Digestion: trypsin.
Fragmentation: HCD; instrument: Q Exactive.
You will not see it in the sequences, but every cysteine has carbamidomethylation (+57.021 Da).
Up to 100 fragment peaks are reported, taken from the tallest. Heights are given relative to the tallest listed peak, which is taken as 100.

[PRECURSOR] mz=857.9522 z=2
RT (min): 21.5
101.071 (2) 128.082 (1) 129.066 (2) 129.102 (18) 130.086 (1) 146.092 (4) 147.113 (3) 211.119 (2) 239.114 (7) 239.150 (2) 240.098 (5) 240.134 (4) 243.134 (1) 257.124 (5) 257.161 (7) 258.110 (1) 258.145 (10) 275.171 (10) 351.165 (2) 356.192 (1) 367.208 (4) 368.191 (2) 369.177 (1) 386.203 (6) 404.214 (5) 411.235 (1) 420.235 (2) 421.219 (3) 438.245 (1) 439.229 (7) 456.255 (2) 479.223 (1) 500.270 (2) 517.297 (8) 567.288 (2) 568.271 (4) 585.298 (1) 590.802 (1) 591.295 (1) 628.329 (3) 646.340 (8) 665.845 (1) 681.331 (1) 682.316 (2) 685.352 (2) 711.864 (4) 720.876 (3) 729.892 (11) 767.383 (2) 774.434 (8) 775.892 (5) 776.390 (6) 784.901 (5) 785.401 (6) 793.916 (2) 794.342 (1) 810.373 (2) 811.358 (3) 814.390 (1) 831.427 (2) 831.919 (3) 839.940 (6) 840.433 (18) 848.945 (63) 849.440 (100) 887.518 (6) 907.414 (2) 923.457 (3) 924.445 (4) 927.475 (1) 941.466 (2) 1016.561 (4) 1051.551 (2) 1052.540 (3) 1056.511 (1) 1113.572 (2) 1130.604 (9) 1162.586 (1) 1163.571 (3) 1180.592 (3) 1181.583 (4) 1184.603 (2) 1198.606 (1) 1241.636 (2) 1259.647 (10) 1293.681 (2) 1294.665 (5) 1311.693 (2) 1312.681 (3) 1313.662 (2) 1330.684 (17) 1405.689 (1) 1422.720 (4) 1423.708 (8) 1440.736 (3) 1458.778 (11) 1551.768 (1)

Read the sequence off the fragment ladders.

Precursor m/z = 857.9522, charge = 2+, neutral mass = 1713.890 Da.

y series, read from the C-terminus, beginning at water plus a proton (19.018):
y1 147.113: +128.095 = K
y2 275.171: +128.058 = Q
y3 404.214: +129.043 = E
y4 517.297: +113.083 = L/I
y5 646.340: +129.043 = E
y6 774.434: +128.094 = K
y7 887.518: +113.084 = L/I
y8 1016.561: +129.043 = E
y9 1130.604: +114.043 = N
y10 1259.647: +129.043 = E
y11 1330.684: +71.037 = A
y12 1458.778: +128.094 = K
Whole peptide (MH+) minus the last y ion: 256.12 = a gap consistent with Q + Q

b ladder, read from the N-terminal end, beginning with a proton (1.007):
b2 257.124: +256.117 = a gap consistent with Q + Q
b4 456.255: +199.131 = a gap that fits A + K (order open)
b5 585.298: +129.043 = E
b? 941.466: +356.168 = a gap of unknown composition
b? 1198.606: +257.140 = a gap that fits E + K, or R + T (order open)
b? 1311.693: +113.087 = L/I
b? 1440.736: +129.043 = E
How far from the last b ion to MH+ minus water? 256.15 = a gap that fits K + Q (order open)

Putting the steps together: [gap 256.117]KAENELKELEQK. This is not a full sequence. Each L may be isoleucine.

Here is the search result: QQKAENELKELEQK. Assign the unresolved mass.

256.117: QQ, 256.117 by calculation
The peptide's calculated mass is 1713.890 Da.

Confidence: 99%
Annotated peaks: 147.113 [y(1)], 275.171 [y(2)], 404.214 [y(3)], 517.297 [y(4)], 646.340 [y(5)], 774.434 [y(6)], 887.518 [y(7)], 1016.561 [y(8)], 1130.604 [y(9)], 1259.647 [y(10)], 1330.684 [y(11)], 665.845 [y(11)(2+)], 1458.778 [y(12)], 729.892 [y(12)(2+)], 793.916 [y(13)(2+)], 257.124 [b(2)], 456.255 [b(4)], 585.298 [b(5)], 941.466 [b(8)], 1198.606 [b(10)], 1311.693 [b(11)], 1440.736 [b(12)], 720.876 [b(12)(2+)], 784.901 [b(13)(2+)], 129.102 [y(1)-18], 130.086 [y(1)-17], 257.161 [y(2)-18], 258.145 [y(2)-17], 386.203 [y(3)-18], 500.270 [y(4)-17], 628.329 [y(5)-18], 1113.572 [y(9)-17], 1241.636 [y(10)-18], 1312.681 [y(11)-18], 1313.662 [y(11)-17], 785.401 [y(13)-17(2+)], 239.114 [b(2)-18], 240.098 [b(2)-17], 367.208 [b(3)-18], 368.191 [b(3)-17], 438.245 [b(4)-18], 439.229 [b(4)-17], 567.288 [b(5)-18], 568.271 [b(5)-17], 681.331 [b(6)-18], 682.316 [b(6)-17], 810.373 [b(7)-18], 811.358 [b(7)-17], 923.457 [b(8)-18], 924.445 [b(8)-17], 1051.551 [b(9)-18], 1052.540 [b(9)-17], 1180.592 [b(10)-18], 1181.583 [b(10)-17], 590.802 [b(10)-18(2+)], 591.295 [b(10)-17(2+)], 1293.681 [b(11)-18], 1294.665 [b(11)-17], 1422.720 [b(12)-18], 1423.708 [b(12)-17], 711.864 [b(12)-18(2+)], 1551.768 [b(13)-17], 775.892 [b(13)-18(2+)], 776.390 [b(13)-17(2+)], 101.071 [a(1)], 848.945 [precursor-18(2+)], 849.440 [precursor-17(2+)], 243.134 [int. EL], 258.110 [int. EQ]